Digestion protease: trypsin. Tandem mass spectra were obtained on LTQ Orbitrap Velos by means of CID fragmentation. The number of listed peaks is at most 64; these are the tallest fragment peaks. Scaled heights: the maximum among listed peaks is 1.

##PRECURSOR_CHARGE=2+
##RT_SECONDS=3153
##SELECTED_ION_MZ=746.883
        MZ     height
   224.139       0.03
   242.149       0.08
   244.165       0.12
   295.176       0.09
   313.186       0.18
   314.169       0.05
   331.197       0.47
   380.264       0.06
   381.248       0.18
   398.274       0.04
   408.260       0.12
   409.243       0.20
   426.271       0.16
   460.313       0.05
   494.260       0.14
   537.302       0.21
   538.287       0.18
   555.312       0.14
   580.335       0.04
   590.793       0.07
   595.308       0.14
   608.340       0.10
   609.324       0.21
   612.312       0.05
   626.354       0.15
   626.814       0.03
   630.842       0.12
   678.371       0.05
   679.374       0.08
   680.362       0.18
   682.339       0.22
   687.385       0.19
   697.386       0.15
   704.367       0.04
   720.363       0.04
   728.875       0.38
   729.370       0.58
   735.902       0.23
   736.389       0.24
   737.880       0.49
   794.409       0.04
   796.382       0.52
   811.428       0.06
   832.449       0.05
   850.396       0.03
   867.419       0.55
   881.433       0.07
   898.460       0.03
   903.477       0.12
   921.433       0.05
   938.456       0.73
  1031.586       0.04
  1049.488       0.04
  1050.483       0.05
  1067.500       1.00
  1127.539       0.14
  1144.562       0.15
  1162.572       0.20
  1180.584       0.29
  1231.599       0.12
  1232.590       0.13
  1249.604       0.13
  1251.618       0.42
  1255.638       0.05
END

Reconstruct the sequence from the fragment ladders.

Charge 2+ and m/z 746.883 put the neutral mass of the precursor at 1491.751 Da.

Here is the y series, read from the C-terminus and starting from water plus a proton (19.018):
y2 244.165: +225.147 = possibly K + P
y3 331.197: +87.032 = S
y4 494.260: +163.063 = Y
y5 595.308: +101.048 = T
y6 682.339: +87.031 = S
y7 796.382: +114.043 = N
y8 867.419: +71.037 = A
y9 938.456: +71.037 = A
y10 1067.500: +129.044 = E
y11 1180.584: +113.084 = L/I
y12 1251.618: +71.034 = A
MH+ minus the last y ion: 241.14 = possibly L/I + Q

b-ion ladder, read starting at the N-terminus, from a single proton (1.007):
b2 242.149: +241.142 = possibly L/I + Q
b3 313.186: +71.037 = A
b4 426.271: +113.085 = L/I
b5 555.312: +129.041 = E
b6 626.354: +71.042 = A
b7 697.386: +71.032 = A
b8 811.428: +114.042 = N
b9 898.460: +87.032 = S
b11 1162.572: +264.112 = possibly T + Y
b12 1249.604: +87.032 = S
Final b -> MH+ less water: 225.14 = possibly K + P

These steps get as far as <gap 241.142>ALEAANSTYS<gap 225.147>, leaving the gaps open. Any L could be I.

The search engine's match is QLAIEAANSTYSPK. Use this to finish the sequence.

- QL: calculated 241.143, observed 241.142
- PK: calculated 225.148, observed 225.147
Calculated mass 1491.757 Da; observed 1491.751 Da.

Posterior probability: 0.99
What each peak is:
y10+ 1067.500
y9+ 938.456
y8+ 867.419
y7+ 796.382
precursor-H2O++ 737.880
y3+ 331.197
y12+ 1251.618
y11+ 1180.584
y6+ 682.339
b6-NH3+ 609.324
b5-H2O+ 537.302
b11+ 1162.572
b4-NH3+ 409.243
b5-NH3+ 538.287
b3+ 313.186
b7-NH3+ 680.362
b4+ 426.271
b6+ 626.354
b11-H2O+ 1144.562
b7+ 697.386
y4+ 494.260
b5+ 555.312
y5+ 595.308
b12+ 1249.604
b4-H2O+ 408.260
y2+ 244.165
b12-H2O+ 1231.599
b6-H2O+ 608.340
b3-H2O+ 295.176
b7-H2O+ 679.374
b2+ 242.149
y11++ 590.793
b9-NH3+ 881.433
b8+ 811.428
y3-NH3+ 314.169
y9-NH3+ 921.433
b8-NH3+ 794.409
y10-H2O+ 1049.488
a4+ 398.274
b9+ 898.460
b2-H2O+ 224.139
y8-NH3+ 850.396